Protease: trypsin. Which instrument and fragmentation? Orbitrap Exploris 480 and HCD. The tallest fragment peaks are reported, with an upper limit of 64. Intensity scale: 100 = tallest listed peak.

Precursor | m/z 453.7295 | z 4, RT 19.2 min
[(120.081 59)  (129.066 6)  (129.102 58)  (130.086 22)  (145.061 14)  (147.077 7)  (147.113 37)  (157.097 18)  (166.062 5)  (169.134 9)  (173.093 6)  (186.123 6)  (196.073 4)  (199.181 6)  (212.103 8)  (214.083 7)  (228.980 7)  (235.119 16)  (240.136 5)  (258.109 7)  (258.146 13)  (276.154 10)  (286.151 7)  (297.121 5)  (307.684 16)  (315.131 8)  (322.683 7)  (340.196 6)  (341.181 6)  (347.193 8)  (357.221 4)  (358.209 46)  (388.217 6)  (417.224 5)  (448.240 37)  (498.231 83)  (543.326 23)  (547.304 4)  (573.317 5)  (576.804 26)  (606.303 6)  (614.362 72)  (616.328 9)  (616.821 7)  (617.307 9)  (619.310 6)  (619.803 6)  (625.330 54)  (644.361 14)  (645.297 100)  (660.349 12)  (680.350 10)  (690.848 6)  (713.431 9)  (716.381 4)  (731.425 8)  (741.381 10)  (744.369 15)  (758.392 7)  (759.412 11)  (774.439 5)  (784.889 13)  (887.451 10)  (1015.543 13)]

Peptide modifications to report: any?
No, none to report.

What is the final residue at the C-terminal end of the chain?
Lysine [K].

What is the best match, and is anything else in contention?
VGSSTMPHKENPVTAEK
Confidence: firm, 99%
Close rivals: none close

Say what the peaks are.
147.113 is y1 +K, 276.154 is y2 +E, 347.193 is y3 +A, 448.240 is y4 +T, 547.304 is y5 +V, 644.361 is y6 +P, 322.683 is y6++, 887.451 is y8 +EN, 1015.543 is y9 +K, 576.804 is y10++ +H, 625.330 is y11++ +P, 417.224 is y11+++, 690.848 is y12++ +M, 741.381 is y13++ +T, 784.889 is y14++ +S, 157.097 is b2 +VG, 130.086 is y1-NH3, 258.146 is y2-H2O, 616.328 is y11-H2O++, 616.821 is y11-NH3++, 129.102 is a2, 606.303 is internal PHKEN
Likely also present: REPDFVAGKPNK (3+, m/z 453.25): 286.151 is b2, 358.209 is y3, 498.231 is b4, 543.326 is y5, 614.362 is y6, 645.297 is b5, 713.431 is y7, 744.369 is b6